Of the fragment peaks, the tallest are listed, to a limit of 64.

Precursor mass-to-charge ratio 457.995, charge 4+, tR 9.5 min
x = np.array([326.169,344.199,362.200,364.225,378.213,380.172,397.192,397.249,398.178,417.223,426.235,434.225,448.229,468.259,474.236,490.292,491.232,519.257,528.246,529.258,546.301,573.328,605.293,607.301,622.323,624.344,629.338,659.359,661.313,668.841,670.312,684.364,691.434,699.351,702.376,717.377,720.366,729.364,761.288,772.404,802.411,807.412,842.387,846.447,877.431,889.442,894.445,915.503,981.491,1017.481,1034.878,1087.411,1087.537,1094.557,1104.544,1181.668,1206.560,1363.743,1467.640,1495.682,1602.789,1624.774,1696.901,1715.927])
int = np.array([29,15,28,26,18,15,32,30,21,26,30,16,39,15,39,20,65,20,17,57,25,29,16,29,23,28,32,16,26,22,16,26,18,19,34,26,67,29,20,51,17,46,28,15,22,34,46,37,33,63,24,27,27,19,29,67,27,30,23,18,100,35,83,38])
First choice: LLHENKLSSSETKNTK
Chance of being right: 0.99
Modified residues: none | Backbone bonds with an ion: 12 of 15 | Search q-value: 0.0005 | Protein match: Reticulon-3 (Rtn3, Q6RJR6) | Protein positions: 619-634 | Protein's organism: Rattus norvegicus
Interpreted peaks: y3-H2O 344.199, y3 362.200, b3 364.225, b8++ 468.259, y4 490.292, y9++ 491.232, b10-H2O++ 546.301, y5-H2O 573.328, b5 607.301, b12-H2O++ 661.313, y12++ 668.841, b12++ 670.312, y6-H2O 702.376, b6-H2O 717.377, y6 720.366, y7 807.412, y8-NH3 877.431, y8 894.445, y9 981.491, y10 1094.557, y14 1602.789, y15 1715.927

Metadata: The specimen is from Rattus norvegicus. The sample: material: striatal slice releasate; extract: C18 microbead capture. No protease step here; the peptides were measured undigested. Measured on timsTOF Pro 2.